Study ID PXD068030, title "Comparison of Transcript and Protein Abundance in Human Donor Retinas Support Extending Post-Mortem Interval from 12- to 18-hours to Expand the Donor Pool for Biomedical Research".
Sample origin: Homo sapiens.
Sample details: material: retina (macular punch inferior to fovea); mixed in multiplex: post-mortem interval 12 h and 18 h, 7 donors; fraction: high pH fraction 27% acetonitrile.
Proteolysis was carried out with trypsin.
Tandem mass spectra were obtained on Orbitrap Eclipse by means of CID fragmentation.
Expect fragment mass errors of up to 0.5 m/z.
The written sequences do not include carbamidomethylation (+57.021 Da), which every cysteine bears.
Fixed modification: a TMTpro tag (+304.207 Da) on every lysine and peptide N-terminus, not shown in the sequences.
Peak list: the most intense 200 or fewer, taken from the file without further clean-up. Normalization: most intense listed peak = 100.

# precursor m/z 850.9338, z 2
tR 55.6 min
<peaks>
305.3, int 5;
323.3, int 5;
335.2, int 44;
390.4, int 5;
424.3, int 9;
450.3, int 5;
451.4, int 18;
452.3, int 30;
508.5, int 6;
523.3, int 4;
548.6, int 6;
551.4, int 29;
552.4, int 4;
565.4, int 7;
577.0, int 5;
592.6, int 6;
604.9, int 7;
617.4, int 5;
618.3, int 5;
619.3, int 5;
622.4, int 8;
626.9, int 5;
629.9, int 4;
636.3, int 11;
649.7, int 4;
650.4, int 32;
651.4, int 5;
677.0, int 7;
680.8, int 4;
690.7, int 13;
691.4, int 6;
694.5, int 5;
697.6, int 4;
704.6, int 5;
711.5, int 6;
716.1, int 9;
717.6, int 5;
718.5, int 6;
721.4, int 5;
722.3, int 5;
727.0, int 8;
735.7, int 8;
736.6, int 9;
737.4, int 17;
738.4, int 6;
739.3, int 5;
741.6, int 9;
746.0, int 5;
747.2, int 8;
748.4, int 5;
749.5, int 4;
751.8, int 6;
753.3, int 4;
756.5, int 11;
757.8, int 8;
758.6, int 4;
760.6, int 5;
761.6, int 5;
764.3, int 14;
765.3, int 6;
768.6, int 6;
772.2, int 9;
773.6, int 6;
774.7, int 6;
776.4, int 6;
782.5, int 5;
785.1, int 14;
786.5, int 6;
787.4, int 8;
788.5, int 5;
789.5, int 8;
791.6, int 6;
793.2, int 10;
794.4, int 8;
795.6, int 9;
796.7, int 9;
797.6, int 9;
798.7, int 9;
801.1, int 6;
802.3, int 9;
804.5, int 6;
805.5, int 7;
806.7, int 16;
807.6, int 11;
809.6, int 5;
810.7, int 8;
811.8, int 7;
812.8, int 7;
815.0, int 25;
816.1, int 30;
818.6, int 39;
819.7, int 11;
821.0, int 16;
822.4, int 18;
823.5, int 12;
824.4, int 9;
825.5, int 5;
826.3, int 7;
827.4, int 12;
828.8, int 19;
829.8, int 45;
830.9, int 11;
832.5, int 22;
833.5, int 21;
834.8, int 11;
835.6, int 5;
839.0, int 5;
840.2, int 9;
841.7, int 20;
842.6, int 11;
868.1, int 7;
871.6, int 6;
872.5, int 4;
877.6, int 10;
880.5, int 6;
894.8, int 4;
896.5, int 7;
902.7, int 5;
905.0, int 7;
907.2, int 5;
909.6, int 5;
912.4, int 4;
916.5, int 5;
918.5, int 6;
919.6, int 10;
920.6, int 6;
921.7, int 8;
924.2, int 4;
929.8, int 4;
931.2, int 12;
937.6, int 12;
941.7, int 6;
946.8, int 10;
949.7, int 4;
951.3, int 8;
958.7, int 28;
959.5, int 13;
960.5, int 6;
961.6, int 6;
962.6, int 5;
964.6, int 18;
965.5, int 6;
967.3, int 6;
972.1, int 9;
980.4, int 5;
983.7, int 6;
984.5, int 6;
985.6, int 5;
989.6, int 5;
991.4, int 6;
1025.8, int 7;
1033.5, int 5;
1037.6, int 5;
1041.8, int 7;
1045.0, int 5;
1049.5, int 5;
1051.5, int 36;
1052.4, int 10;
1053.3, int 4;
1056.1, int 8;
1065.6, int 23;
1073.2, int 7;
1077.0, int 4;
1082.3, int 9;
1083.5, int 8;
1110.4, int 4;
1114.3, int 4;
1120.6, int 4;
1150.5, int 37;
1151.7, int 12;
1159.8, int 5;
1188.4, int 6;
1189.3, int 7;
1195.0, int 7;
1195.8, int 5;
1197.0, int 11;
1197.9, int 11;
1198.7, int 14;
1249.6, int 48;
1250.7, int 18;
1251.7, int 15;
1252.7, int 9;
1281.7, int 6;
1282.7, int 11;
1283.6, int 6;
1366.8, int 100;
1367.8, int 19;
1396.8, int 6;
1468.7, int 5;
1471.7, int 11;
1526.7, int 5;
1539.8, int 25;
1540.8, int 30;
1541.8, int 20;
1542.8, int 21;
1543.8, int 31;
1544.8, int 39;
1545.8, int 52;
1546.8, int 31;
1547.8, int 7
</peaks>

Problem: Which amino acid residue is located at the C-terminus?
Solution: R, arginine.

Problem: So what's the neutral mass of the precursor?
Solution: 1699.853 Da, from (m/z − 1.00728) × 2.

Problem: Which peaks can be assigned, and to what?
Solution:
335.2  y2 +CR
450.3  y3 +D
636.3  y5 +GE
764.3  y6 +Q
964.6  y8 +SL
1051.5  y9 +S
1150.5  y10 +V
1249.6  y11 +V
452.3  b1 +F
551.4  b2 +V
650.4  b3 +V
737.4  b4 +S
937.6  b6 +SL
1065.6  b7 +Q
1366.8  b10 +GED
1526.7  b11 +C
747.2  y6-NH3
919.6  b6-H2O
424.3  a1
523.3  a2
622.4  a3
552.4  b2 isotope
651.4  b3 isotope
738.4  b4 isotope
748.4  y6-NH3 isotope
765.3  y6 isotope
920.6  b6-H2O isotope
965.5  y8 isotope
1052.4  y9 isotope
1151.7  y10 isotope
1250.7  y11 isotope
1367.8  b10 isotope

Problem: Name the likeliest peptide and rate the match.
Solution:
#1 FVVSSLQGEDCR - 99%